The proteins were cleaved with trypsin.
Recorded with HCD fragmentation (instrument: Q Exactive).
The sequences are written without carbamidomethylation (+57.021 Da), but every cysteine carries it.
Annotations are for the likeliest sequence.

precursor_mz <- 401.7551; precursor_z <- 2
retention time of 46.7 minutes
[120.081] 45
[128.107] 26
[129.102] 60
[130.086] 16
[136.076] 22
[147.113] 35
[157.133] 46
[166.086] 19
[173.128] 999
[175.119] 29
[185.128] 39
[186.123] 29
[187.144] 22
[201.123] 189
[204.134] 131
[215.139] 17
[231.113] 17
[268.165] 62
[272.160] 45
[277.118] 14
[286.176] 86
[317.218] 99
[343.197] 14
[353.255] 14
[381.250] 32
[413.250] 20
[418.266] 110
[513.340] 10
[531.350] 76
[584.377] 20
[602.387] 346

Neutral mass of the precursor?
Mass (neutral) 801.496 Da, computed as (m/z − 1.00728) × 2.

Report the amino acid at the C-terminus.
The residue is lysine (K).

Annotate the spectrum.
a2 173.13 | y6 602.39 | b2 201.12 | y5 531.35 | y1-H2O 129.10 | b3 272.16 | y1 147.11 | y6-H2O 584.38 | y1-NH3 130.09 | b4 343.20 | y5-H2O 513.34

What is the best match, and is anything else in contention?
* TVAASILK (prob. 95%)

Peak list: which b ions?
b2, b3 and b4.

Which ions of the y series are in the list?
y1, y5 and y6.

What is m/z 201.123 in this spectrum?
Identity of m/z 201.123: b2 - the first 2 residues (TV), charge 1+.

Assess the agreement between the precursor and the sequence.
The calculated value is m/z 401.7553, and the resulting error is -0.4 ppm.